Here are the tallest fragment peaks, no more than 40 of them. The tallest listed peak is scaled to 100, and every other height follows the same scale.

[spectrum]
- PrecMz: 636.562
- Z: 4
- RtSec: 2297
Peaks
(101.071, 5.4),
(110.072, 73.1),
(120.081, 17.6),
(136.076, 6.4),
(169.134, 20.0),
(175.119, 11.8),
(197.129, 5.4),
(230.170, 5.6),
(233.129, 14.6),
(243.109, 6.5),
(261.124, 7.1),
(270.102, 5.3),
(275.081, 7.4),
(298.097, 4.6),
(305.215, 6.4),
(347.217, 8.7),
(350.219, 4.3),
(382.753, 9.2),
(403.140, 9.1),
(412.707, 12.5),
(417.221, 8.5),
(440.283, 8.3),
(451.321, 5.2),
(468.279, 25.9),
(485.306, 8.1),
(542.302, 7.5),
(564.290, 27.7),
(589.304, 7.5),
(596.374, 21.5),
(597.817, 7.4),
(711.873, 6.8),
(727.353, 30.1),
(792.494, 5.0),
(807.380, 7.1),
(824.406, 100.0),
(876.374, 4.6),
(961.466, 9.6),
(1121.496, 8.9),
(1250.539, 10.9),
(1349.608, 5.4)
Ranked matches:
1) YK(tmtpro)PVC(cam)NQVEC(cam)HPYFNQR (very strong)
Mods: a TMTpro tag on K2, carbamidomethylation on C5 and carbamidomethylation on C10
Calculated mass: 2542.2170 Da
Intensity explained: 87%
Backbone bonds with an ion: 12 of 16
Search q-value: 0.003
Neutral mass: 2542.219 Da
Stretches of unproven order: Y1-K2, C5-Q7, N15-Q16
Fragment ions: 101.07 immonium Q | 110.07 immonium H | 120.08 immonium F | 136.08 immonium Y | 169.13 internal PV-CO | 175.12 y(1) | 197.13 internal PV | 233.13 internal PY-CO | 243.11 internal NQ | 261.12 internal PY | 270.10 internal C(cam)H-CO | 275.08 internal C(cam)N | 298.10 internal C(cam)H | 305.22 cleaved tag | 347.22 b(3)^2+ | 403.14 internal C(cam)NQ | 412.71 y(6)^2+ | 417.22 y(3) | 564.29 y(4) | 589.30 b(7)-NH3^2+ | 596.37 b(2) | 597.82 b(7)^2+ | 711.87 b(9)^2+ | 727.35 y(5) | 792.49 b(4) | 807.38 y(6)-NH3 | 824.41 y(6) | 876.37 y(13)^2+ | 961.47 y(7) | 1121.50 y(8) | 1250.54 y(9) | 1349.61 y(10)

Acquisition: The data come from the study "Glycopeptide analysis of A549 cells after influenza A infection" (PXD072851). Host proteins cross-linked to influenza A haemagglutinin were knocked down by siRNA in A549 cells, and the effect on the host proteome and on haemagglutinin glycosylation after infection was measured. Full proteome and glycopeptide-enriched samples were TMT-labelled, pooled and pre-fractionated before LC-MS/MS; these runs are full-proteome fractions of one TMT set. Conditions of this sample: organism: Homo sapiens; influenza A virus; strain: A549; material: cells; fraction: F13. Digested with trypsin. Spectra were acquired by HCD fragmentation.